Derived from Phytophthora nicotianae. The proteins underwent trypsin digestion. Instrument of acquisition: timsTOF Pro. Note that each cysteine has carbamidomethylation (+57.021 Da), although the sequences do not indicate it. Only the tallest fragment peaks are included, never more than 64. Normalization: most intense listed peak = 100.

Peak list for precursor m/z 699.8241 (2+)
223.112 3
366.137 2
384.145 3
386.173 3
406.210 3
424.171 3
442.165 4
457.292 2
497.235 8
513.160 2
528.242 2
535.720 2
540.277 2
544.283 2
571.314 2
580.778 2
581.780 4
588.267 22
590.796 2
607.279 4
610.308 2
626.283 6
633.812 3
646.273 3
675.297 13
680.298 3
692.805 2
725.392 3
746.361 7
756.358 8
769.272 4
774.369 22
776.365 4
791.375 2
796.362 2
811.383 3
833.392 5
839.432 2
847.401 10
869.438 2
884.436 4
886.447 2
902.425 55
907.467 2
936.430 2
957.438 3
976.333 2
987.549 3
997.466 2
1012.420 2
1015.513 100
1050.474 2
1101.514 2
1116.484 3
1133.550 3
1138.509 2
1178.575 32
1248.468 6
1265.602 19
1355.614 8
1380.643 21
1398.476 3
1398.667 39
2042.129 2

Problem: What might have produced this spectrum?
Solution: KADDSASVQLYSD (99%)

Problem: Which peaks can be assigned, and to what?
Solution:
* 384.145 = y3
* 497.235 = y4
* 811.383 = y7
* 588.267 = b6
* 675.297 = b7
* 774.369 = b8
* 902.425 = b9
* 1015.513 = b10
* 1178.575 = b11
* 1265.602 = b12
* 366.137 = y3-H2O
* 607.279 = y5-H2O
* 756.358 = b8-H2O
* 580.778 = b11-H2O++

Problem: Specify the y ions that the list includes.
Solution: y3, y4 and y7.

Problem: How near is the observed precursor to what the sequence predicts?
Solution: From the calculated m/z, 699.8228, an error of +1.9 ppm follows.